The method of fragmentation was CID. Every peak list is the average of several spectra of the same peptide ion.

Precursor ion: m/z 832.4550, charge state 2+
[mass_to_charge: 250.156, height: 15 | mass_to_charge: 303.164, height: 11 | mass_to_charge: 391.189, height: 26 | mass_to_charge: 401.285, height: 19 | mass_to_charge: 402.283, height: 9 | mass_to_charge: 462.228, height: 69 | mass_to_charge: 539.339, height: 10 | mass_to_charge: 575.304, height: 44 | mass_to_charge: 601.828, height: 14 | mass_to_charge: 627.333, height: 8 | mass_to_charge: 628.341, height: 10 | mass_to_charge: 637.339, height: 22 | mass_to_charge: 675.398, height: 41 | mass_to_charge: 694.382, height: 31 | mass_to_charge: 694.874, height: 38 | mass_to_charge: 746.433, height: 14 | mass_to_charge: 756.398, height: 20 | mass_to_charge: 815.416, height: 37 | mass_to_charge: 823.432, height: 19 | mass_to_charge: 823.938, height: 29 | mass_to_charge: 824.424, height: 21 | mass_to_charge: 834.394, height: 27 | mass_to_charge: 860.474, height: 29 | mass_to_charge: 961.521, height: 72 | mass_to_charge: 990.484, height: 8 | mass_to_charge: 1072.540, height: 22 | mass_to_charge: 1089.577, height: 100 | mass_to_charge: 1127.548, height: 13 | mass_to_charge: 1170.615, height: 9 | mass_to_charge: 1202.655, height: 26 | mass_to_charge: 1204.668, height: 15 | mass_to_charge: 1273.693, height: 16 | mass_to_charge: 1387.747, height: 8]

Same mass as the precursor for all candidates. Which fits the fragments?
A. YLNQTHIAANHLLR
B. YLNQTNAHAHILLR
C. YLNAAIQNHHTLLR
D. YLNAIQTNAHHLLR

D, that is, YLNAIQTNAHHLLR. b and y ions matched: 6 for A, 6 for B, 9 for C and 15 for D.

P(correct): 99%
Explained peaks: y9 = 1089.577, y8 = 961.521, b4 = 462.228, b5 = 575.304, y5 = 675.398, y12(2+) iso1 = 694.874, y12(2+) = 694.382, y7 = 860.474, precursor-NH3(2+) = 823.938, y10 = 1202.655, b3 = 391.189, y9-NH3 = 1072.540, y11(2+) = 637.339, y3 = 401.285, precursor-H2O(2+) = 823.432, y11 = 1273.693, y10(2+) = 601.828, y6 = 746.433, y11-H2O(2+) = 628.341, y3 iso1 = 402.283, y12 = 1387.747